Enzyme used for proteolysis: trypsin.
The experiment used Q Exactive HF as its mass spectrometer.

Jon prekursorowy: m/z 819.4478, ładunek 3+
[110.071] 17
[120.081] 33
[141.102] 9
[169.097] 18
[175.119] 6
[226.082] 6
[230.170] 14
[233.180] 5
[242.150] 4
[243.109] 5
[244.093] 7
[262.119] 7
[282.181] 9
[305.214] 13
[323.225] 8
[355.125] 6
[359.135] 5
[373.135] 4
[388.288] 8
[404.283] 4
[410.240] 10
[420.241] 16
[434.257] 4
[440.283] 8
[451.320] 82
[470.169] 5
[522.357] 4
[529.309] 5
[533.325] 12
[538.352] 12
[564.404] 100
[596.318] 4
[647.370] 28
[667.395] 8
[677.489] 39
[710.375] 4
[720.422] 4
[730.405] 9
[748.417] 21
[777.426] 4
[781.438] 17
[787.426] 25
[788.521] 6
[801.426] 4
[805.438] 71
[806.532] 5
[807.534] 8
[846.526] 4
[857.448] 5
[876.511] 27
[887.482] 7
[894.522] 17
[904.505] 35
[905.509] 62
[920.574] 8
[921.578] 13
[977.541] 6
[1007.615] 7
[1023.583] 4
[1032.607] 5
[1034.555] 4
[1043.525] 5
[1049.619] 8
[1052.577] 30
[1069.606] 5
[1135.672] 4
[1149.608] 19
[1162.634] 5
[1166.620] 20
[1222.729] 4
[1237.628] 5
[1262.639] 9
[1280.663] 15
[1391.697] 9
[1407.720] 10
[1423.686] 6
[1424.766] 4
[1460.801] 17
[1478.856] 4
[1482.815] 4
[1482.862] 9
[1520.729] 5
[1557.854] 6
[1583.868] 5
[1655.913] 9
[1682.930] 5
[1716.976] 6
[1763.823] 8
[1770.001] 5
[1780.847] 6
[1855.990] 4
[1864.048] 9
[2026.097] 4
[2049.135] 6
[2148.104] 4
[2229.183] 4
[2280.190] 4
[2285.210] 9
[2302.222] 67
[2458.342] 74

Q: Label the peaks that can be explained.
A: {"y1+ +K[TMTpro]": 451.32, "y2+ +L": 564.40, "y3+ +I": 677.49, "y4+ +E": 806.53, "y5+ +N": 920.57, "y6+ +E": 1049.62, "b1+ +[TMTpro]-D": 420.24, "b2+ +L": 533.33, "b3+ +N": 647.37, "b4+ +T": 748.42, "b5+ +G": 805.44, "b6+ +V": 904.51, "b10+": 1407.72, "y4-H2O+": 788.52, "b4-H2O+": 730.41, "b5-H2O+": 787.43, "b6-NH3+": 887.48, "b7-NH3+": 1034.56, "b9-NH3+": 1262.64, "a4+": 720.42, "a6+": 876.51, "ENE-H2O internal": 355.13, "ENE internal": 373.14, "imm. F": 120.08, "cleaved tag": 305.21}

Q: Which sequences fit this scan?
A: [TMTpro]-DLNTGVFNNQENEILK[TMTpro] (firm)

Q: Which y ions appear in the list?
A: y1, y2, y3, y4, y5 and y6.

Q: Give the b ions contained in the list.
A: b1, b2, b3, b4, b5, b6 and b10.

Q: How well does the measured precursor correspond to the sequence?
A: Compared with the calculated m/z (819.4474), the error amounts to +0.5 ppm.

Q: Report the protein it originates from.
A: Potassium/sodium hyperpolarization-activated cyclic nucleotide-gated channel 1 (Hcn1, Q9JKB0), residues 597 to 612.